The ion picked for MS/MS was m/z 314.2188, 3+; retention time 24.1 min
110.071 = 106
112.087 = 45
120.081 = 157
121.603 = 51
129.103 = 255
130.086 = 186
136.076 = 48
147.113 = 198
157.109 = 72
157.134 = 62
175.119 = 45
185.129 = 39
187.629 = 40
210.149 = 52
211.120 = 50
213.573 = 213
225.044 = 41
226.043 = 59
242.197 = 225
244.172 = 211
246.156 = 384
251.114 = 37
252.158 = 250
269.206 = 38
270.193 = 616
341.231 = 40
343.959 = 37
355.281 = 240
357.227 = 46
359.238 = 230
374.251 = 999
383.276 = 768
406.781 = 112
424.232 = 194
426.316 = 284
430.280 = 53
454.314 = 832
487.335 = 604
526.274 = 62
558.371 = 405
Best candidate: RILALARK, 99%
Precursor error: +0.4 ppm
Intensity explained: 73%
Backbone bonds with an ion: 5 of 7
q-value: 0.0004
Source protein: Protein kinase C epsilon type (Prkce, P16054)
Protein positions: 458-465
Species: Mus musculus
Precursor neutral mass: 939.635 Da
Residues whose order the peaks leave open: R1-I2, A6-R7
Ion assignments: y3 374.251; b4 454.314; b3 383.276; b2 270.193; y4 487.335; y5 558.371; a4 426.316; y1-H2O 129.103; a3 355.281; a2 242.197; y4^2 244.172; y1 147.113; y1-NH3 130.086; int. LA-CO 157.134; y3-NH3 357.227; imm R-NH3 112.087; int. LAR 341.231; y3^2 187.629; int. LA 185.129

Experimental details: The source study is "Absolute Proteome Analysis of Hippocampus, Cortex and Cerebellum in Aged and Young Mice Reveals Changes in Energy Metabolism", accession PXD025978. The sample derives from Mus musculus. Recorded for this sample: strain: C57BL/10J; extract: SDS lysate, MED FASP LysC and trypsin digest. Enzyme: trypsin. Measured on Q Exactive HF (HCD).